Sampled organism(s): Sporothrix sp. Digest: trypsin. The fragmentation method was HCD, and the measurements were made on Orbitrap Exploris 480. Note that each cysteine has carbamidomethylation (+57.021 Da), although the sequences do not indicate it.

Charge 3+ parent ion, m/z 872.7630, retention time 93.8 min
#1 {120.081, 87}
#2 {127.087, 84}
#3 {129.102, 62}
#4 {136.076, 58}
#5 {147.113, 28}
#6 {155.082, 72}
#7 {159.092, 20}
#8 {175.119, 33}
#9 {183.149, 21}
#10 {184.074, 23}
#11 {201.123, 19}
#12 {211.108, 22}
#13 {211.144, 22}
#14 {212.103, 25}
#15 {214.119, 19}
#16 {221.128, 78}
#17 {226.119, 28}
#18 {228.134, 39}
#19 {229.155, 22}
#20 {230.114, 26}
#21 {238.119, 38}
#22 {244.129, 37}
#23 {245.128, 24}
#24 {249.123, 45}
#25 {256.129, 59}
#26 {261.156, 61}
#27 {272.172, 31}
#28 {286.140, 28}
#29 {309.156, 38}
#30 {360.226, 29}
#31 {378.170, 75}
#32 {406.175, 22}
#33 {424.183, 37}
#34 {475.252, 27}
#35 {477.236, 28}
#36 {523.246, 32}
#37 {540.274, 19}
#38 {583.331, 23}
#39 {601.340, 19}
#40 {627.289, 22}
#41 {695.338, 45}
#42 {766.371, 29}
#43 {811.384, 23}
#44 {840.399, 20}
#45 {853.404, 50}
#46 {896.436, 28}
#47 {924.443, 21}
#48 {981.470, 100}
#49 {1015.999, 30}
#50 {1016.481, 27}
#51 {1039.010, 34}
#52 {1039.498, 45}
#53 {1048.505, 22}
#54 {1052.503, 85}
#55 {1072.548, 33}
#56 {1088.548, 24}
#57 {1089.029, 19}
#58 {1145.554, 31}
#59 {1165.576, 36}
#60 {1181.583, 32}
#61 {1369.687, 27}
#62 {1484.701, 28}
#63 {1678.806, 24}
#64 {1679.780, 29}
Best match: GPTANVDAVIGHDGFLAGASAGYDVNK
Reliability: confident, 99%
Calculated monoisotopic mass: 2615.2616 Da | Mass error: +2.1 ppm | Bonds covered: 21 of 26 | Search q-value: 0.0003 | Order taken from the database: G1-P2, D7-V9, G14-F15, G22-Y23
Marked peaks: 981.470: y10, 120.081: immonium F, 1052.503: y11, 127.087: a2, 155.082: b2, 129.102: y1-H2O, 261.156: y2, 256.129: b3, 136.076: immonium Y, 853.404: y8, 695.338: y6, 228.134: a3, 309.156: b4-H2O, 238.119: b3-H2O, 424.183: b5-NH3, 244.129: y2-NH3, 1165.576: y12, 1039.010: y21 2+, 523.246: b6-NH3, 1145.554: y23 2+, 360.226: y3, 766.371: y7, 147.113: y1, 896.436: y18 2+, 1484.701: y15, 286.140: VDA internal, 475.252: y4, 1369.687: y14, 230.114: ASA internal, 212.103: ASA-H2O internal, 1678.806: y17, 1088.548: y22 2+, 811.384: y16 2+, 924.443: y9, 540.274: b6, 214.119: NV internal